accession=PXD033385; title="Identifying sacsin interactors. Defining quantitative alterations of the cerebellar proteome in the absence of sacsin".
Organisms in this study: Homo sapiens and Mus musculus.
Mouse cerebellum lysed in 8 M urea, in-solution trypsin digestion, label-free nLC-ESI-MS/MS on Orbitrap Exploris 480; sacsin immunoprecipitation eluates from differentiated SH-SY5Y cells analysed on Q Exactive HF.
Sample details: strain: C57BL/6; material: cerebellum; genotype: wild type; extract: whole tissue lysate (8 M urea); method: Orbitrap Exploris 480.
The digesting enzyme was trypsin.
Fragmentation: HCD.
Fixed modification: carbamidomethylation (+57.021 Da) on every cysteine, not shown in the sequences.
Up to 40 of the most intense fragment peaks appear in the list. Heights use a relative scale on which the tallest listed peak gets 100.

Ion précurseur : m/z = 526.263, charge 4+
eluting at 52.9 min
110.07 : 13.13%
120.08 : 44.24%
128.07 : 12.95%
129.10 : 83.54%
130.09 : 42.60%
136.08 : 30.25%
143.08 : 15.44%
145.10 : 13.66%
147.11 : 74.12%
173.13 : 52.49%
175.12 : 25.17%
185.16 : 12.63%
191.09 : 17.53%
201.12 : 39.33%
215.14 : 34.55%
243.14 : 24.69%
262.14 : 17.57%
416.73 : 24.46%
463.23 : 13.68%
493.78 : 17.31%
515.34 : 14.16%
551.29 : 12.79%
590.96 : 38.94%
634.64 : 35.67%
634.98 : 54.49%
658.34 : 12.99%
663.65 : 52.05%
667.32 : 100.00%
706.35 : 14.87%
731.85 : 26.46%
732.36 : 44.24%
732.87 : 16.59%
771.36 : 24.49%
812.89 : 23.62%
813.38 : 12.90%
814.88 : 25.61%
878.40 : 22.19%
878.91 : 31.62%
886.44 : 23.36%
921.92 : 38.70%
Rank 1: LSMWDRPDDLIGRADVDK, probable, 90%
Modified residues: none; Chemical formula: C90H144N26O30S; Explained intensity: 44%; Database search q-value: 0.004; Measured neutral mass: 2101.023 Da
Explained peaks:
m/z 129.10: y1-18
m/z 130.09: y1-17
m/z 147.11: y1
m/z 173.13: a2
m/z 201.12: b2
m/z 262.14: y2
m/z 493.78: y9^2+
m/z 551.29: y10^2+
m/z 590.96: y15^3+
m/z 634.64: y16^3+
m/z 634.98: y16^3+ isotope
m/z 663.65: y17^3+
m/z 771.36: b6-18